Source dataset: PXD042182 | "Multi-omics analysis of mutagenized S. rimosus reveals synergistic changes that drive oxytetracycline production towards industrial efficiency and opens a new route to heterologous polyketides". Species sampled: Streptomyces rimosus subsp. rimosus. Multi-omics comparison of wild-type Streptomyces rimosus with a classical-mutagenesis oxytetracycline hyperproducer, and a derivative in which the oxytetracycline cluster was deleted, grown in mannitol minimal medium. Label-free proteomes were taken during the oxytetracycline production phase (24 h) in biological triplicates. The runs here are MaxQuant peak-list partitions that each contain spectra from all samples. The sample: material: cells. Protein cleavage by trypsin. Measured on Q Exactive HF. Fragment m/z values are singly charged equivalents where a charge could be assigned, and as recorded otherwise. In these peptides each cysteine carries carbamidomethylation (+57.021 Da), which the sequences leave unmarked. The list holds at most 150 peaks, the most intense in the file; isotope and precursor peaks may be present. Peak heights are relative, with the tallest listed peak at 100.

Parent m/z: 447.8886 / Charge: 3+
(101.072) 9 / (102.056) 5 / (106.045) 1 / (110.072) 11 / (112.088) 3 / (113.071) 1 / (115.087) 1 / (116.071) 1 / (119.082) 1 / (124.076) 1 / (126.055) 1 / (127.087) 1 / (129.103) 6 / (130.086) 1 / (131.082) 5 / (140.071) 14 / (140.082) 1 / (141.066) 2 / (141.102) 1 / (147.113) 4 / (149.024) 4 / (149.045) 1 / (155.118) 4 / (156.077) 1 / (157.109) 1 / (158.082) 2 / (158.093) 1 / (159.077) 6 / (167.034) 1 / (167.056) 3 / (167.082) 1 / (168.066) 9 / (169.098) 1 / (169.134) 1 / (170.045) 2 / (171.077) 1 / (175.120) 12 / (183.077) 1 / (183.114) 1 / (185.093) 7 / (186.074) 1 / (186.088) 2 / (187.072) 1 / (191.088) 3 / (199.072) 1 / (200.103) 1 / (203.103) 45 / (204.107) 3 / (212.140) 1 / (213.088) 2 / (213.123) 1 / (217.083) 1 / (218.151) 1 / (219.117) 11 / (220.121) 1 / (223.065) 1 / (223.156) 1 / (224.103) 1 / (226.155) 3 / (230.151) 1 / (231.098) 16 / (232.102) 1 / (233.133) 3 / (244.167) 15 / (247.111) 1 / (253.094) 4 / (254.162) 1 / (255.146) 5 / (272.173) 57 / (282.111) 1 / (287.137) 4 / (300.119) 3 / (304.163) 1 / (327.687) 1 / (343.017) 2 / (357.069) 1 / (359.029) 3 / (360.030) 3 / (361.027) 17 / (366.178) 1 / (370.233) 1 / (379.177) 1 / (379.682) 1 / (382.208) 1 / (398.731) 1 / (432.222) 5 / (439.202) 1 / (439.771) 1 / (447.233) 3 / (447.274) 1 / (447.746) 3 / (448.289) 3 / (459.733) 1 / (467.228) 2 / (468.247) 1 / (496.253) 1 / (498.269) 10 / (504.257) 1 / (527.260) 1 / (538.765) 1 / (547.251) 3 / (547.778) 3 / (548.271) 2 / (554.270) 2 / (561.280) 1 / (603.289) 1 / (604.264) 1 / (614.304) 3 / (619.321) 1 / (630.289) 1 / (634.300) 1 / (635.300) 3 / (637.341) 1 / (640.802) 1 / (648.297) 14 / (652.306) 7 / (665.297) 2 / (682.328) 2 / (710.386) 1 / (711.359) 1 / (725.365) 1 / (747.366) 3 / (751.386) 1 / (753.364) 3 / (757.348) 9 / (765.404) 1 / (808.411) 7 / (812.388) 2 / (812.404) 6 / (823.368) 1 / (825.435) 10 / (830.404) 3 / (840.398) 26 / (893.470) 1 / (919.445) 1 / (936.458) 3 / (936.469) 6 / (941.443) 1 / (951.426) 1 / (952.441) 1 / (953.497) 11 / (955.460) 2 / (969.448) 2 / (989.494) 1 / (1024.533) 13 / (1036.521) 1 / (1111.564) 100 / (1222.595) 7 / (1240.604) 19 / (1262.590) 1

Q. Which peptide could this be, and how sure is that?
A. TESAQGNRPEPR (confident)

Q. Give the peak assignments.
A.
y_1	175.120
y_2	272.173
y_4	498.269
y_5^2+	327.687
y_7	825.435
y_8	953.497
y_9	1024.533
y_10	1111.564
y_11	1240.604
b_2	231.098
b_9	941.443
y_1-18	157.109
y_1-17	158.093
y_2-18	254.162
y_2-17	255.146
y_5-17	637.341
y_6-17	751.386
y_7-17	808.411
y_8-17	936.469
y_8-18^2+	468.247
y_9-17^2+	504.257
y_10-17^2+	547.778
y_11-18	1222.595
b_2-18	213.088
b_3-18	300.119
a_2	203.103
int SA-28	131.082
int SA-18	141.066
int SA	159.077
int QG	186.088
int ES-18	199.072
int AQ	200.103
int ES	217.083
int SAQ	287.137
Imm-Q	101.072
Imm-E	102.056
Imm-R-17	112.088
a_2 M+1	204.107
b_2 M+1	232.102

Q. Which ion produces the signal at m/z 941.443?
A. Assignment for m/z 941.443: b_9, i.e. the first 9 residues (TESAQGNRP), charge 1+.

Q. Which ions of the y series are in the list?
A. y1, y2, y4, y5, y7, y8, y9, y10 and y11.

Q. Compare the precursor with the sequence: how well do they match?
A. The error is +0.5 ppm, given a calculated m/z of 447.8884.

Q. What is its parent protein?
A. Alkaline shock protein 23 (SRIMR7_31900, A0ABY3Z9P9), residues 2 to 13.